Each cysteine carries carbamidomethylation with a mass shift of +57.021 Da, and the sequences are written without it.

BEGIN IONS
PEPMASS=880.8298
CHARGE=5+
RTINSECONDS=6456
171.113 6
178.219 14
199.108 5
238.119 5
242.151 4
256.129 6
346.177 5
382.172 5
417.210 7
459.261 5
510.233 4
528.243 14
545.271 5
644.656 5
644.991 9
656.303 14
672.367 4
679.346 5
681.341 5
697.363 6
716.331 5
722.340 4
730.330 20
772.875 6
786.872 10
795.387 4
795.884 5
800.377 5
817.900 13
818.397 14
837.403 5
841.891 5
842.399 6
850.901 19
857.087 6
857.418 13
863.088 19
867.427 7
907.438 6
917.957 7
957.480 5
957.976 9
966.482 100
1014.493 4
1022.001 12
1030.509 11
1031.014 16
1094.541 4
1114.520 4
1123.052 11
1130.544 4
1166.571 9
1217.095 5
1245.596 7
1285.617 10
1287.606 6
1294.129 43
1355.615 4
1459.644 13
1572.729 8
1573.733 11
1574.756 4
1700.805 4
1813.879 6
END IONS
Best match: TPFITHPGYDTGN[Deamidated]GIQLPGTSGQQPTVGQQMIFEEHGFRR
ID confidence: very likely
Alternative assignments: none
Theoretical neutral mass: 4399.1080 Da; Error: +1.0 ppm; Share of listed intensity explained: 79%; Bonds covered: 21 of 39; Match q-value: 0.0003; Species: Macaca mulatta; Observed mass: 4399.113 Da; Residues the ladder does not order: T1-P2, T5-H6, P7-Y9, D10-G12, N13-G14, G28-E35, H36-R40
Annotation: 171.113 [a2], 199.108 [b2], 238.119 [int. PGT-H2O], 242.151 [int. IQ], 256.129 [int. PGT], 346.177 [b3], 459.261 [b4], 528.243 [int. PGTSGQ], 644.656 [y16^3], 644.991 [y16^3 M+1], 672.367 [y5], 697.363 [b6], 730.330 [b14^2], 786.872 [b15^2], 817.900 [y13^2], 818.397 [y13^2 M+1], 841.891 [b16-H2O^2], 842.399 [b16-NH3^2], 850.901 [b16^2], 863.088 [y23^3], 867.427 [y14^2], 907.438 [b17^2], 917.957 [y15^2], 957.480 [y16-H2O^2], 957.976 [y16-NH3^2], 966.482 [y16^2], 1014.493 [b9], 1022.001 [y17-NH3^2], 1030.509 [y17^2], 1031.014 [y17^2 M+1], 1094.541 [y18^2], 1123.052 [y19^2], 1166.571 [y20^2], 1217.095 [y21^2], 1245.596 [y22^2], 1285.617 [y23-NH3^2], 1287.606 [b12], 1294.129 [y23^2], 1459.644 [b14], 1572.729 [b15], 1573.733 [b15 M+1], 1700.805 [b16], 1813.879 [b17]

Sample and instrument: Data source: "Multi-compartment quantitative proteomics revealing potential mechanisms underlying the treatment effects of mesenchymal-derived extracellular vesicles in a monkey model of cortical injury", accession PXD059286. Source organism: Macaca mulatta. Protein cleavage by trypsin. MS instrument: Orbitrap Fusion Lumos | fragmentation: HCD.